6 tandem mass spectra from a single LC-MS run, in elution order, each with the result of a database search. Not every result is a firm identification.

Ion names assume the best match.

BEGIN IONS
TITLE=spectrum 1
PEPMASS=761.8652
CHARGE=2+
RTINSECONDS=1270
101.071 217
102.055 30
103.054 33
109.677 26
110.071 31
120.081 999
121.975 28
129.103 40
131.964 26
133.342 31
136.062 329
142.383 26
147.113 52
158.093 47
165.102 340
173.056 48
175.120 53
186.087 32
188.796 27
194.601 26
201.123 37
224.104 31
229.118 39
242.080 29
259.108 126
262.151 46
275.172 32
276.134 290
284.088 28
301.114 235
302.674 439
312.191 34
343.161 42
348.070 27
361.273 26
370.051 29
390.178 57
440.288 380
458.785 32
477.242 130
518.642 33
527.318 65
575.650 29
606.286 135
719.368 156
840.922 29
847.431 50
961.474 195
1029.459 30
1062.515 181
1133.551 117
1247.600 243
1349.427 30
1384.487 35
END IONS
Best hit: no peptide assigned
Observed mass: 1521.716 Da

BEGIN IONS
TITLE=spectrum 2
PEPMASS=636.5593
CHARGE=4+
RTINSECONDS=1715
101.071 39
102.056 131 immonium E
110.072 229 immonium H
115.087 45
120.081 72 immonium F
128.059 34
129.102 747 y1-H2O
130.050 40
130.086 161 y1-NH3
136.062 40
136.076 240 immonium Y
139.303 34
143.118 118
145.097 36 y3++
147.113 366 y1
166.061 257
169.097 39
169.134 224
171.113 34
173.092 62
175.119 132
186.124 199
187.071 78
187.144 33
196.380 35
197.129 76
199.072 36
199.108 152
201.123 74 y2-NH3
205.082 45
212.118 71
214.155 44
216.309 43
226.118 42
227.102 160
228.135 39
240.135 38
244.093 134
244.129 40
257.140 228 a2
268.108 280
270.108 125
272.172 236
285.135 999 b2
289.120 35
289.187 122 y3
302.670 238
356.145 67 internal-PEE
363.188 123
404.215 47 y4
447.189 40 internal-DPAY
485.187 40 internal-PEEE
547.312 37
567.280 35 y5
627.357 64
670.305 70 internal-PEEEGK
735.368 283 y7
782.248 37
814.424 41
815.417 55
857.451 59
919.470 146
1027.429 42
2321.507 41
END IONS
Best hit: FHPEEEGKPVGIDKEDPAYDAAK as its M+1 isotope [highly likely, 90%]
Modifications: none; Molecular formula: C113H168N28O39; Observed mass: 2542.208 Da (M+1 peak)

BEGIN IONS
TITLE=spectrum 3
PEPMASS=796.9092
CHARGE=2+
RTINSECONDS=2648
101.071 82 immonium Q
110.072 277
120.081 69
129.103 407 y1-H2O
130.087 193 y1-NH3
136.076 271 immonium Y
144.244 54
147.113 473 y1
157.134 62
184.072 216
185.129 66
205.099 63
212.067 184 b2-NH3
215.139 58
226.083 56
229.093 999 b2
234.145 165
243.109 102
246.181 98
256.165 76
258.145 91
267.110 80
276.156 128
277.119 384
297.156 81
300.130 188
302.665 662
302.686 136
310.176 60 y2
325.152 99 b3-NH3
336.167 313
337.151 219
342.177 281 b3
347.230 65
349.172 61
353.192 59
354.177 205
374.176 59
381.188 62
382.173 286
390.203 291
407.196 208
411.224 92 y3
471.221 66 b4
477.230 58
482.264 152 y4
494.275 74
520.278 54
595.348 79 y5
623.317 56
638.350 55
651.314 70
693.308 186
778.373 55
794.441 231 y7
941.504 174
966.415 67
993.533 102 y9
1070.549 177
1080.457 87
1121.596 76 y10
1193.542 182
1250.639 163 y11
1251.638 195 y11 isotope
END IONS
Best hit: NNIEQAQAQIATYK as its M+1 isotope [almost certain, 99%]
Modifications: none; Molecular formula: C68H110N20O24; Observed mass: 1591.804 Da (M+1 peak)

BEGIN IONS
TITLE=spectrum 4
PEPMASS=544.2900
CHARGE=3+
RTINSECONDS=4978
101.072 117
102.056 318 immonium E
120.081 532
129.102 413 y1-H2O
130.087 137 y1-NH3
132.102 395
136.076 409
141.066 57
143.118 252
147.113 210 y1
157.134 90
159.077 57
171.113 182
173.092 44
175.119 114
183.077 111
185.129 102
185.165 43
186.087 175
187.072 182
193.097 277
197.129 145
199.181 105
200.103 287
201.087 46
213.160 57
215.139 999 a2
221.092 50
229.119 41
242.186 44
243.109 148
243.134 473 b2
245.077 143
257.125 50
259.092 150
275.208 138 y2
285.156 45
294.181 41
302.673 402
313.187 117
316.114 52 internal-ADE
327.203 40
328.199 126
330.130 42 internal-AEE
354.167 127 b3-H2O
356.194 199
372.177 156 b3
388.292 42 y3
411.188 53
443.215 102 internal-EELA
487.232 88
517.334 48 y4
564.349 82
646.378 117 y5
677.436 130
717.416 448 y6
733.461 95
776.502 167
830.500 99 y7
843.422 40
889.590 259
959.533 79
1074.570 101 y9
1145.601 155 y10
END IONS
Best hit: LEELADEIAEEIKK as its M+1 isotope [almost certain, 99%]
Modifications: none; Molecular formula: C71H120N16O27; Observed mass: 1629.848 Da (M+1 peak)

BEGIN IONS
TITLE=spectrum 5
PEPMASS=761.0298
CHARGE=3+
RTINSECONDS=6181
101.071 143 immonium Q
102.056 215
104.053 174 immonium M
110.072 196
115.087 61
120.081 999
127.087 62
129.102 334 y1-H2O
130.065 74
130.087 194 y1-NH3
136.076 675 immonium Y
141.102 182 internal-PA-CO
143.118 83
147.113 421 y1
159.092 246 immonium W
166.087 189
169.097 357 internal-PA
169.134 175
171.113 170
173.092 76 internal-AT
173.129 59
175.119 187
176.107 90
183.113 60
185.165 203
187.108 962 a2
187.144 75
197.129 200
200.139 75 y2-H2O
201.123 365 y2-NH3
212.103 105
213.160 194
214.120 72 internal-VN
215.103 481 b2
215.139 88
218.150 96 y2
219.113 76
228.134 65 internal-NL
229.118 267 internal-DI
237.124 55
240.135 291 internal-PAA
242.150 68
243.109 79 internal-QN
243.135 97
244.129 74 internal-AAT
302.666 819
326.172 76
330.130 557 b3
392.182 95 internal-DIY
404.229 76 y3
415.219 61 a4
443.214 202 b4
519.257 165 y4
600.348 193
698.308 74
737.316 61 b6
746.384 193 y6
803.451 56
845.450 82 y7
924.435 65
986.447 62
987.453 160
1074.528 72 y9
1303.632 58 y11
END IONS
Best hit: DVDIYMPAATQNDVNLDWAK as its M+2 isotope [almost certain, 98%]
Modifications: none; Molecular formula: C100H151N25O34S; Observed mass: 2280.068 Da (M+2 peak)

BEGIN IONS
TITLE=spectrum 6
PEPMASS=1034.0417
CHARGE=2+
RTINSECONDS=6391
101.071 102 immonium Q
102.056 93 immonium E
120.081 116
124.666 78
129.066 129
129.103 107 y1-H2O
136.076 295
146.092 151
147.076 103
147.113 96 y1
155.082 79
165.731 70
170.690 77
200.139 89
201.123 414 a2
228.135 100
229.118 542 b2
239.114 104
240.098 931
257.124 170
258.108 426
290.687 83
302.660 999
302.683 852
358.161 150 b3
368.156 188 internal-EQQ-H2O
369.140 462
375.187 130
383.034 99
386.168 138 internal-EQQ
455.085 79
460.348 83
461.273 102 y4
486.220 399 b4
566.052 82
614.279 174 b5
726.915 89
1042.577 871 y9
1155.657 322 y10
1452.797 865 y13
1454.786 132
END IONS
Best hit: VEEQQPEALPEEILNTVK as its M+1 isotope [highly likely, 90%]
Modifications: none; Molecular formula: C90H148N22O33; Observed mass: 2066.069 Da (M+1 peak)

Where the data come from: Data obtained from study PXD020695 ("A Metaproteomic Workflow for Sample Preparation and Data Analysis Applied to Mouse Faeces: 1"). Proteolysis was carried out with trypsin. Data were collected with HCD fragmentation on Q Exactive HF.